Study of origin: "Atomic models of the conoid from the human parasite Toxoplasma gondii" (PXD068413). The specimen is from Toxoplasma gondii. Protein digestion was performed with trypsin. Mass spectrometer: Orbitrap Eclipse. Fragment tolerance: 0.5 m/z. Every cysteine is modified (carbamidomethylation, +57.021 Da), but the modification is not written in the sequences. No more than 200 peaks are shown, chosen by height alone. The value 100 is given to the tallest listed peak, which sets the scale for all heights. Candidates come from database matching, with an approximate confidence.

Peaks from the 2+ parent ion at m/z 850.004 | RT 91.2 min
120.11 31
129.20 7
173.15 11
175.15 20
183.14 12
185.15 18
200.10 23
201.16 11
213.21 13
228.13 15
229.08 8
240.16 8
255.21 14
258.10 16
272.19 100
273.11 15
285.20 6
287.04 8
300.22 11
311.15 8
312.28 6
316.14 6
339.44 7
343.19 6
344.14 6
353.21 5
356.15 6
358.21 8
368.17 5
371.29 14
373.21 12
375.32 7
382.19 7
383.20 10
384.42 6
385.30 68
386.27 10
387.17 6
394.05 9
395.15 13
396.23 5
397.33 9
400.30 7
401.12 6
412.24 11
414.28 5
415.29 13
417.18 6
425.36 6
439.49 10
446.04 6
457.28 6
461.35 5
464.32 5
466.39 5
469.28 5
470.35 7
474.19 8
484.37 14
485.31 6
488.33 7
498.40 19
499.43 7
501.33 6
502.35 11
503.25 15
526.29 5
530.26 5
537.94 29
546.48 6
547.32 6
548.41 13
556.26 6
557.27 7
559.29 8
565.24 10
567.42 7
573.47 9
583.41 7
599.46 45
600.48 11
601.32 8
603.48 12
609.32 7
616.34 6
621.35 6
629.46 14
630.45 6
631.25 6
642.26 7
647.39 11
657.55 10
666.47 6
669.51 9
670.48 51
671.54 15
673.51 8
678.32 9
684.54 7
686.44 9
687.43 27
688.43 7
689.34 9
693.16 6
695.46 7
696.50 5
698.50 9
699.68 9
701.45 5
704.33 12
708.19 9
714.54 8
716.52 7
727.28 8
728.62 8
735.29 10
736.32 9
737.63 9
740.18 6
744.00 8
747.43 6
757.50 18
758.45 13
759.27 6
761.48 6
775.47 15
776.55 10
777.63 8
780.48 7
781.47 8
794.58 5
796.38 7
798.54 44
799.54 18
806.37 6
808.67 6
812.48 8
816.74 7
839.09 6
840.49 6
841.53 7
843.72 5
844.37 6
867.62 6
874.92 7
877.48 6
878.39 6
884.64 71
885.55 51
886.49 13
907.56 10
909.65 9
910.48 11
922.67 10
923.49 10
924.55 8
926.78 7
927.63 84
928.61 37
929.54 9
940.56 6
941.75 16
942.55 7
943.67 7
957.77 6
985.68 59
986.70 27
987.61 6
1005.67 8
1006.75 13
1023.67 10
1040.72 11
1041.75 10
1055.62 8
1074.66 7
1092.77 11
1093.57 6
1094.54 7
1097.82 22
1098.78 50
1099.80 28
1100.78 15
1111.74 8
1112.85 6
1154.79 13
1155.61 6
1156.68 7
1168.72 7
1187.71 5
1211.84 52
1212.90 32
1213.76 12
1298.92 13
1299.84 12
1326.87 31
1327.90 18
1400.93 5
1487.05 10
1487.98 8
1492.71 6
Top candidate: LVSTSLLTPLTSLTPR (near certain)
Theoretical neutral mass: 1697.9927 Da | Intensity explained: 27% | Backbone bonds with an ion: 10 of 15 | Source protein: Bacterial alpha-2-macroglobulin MG10 domain-containing protein (TGME49_288000, S8EWM8) | Residues: 2155-2170 | Taxon: Toxoplasma gondii
Peak identities: 175.15 -> y1; 213.21 -> b2; 255.21 -> y2-NH3; 272.19 -> y2 or a3; 300.22 -> b3; 470.35 -> b5-H2O; 488.33 -> b5; 573.47 -> y5; 583.41 -> b6-H2O; 686.44 -> a7; 714.54 -> b7; 744.00 -> y14(2+); 867.62 -> y8-NH3; 884.64 -> y8; 885.55 -> y8 isotope; 985.68 -> y9; 986.70 -> y9 isotope; 1098.78 -> y10; 1099.80 -> y10 isotope; 1211.84 -> y11; 1212.90 -> y11 isotope; 1298.92 -> y12; 1299.84 -> y12 isotope; 1326.87 -> b13; 1327.90 -> b13 isotope; 1487.05 -> y14; 1487.98 -> y14 isotope